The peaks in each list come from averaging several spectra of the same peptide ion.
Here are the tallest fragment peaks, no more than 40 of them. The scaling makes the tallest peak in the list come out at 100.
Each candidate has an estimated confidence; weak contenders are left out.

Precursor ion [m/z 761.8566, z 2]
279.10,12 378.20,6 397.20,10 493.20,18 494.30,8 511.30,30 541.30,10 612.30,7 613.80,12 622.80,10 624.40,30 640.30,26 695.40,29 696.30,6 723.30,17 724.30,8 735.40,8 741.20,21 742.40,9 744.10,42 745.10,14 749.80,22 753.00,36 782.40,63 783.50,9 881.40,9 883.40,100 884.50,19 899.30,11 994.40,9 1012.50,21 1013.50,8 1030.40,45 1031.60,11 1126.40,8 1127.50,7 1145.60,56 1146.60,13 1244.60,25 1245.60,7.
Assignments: {"279.10": "b2", "378.20": "b3", "397.20": "y3", "493.20": "b4", "511.30": "y4", "612.30": "a5", "613.80": "y11-H2O 2+", "622.80": "y11 2+", "624.40": "y5", "640.30": "b5", "695.40": "y6", "696.30": "y6 13C", "723.30": "b6-H2O", "724.30": "b6-H2O 13C", "741.20": "b6", "753.00": "precursor-H2O 2+", "782.40": "y7", "783.50": "y7 13C", "881.40": "b8-H2O", "883.40": "y8", "884.50": "y8 13C", "899.30": "b8", "994.40": "b9-H2O", "1012.50": "b9", "1030.40": "y9", "1031.60": "y9 13C", "1126.40": "b10", "1145.60": "y10", "1146.60": "y10 13C", "1244.60": "y11", "1245.60": "y11 13C"}
Top hit: YDVDFTSALNSYK
Match confidence: 99%
Modified residues: none
Elemental formula: C69H99N15O24
Backbone bonds with an ion: 9 of 12
Order not shown by the fragments: Y1-D2, S11-K13

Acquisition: Species sampled: Schizosaccharomyces pombe. The technique used to fragment the peptides was CID. The fragment scans are low resolution (about ±0.5 m/z).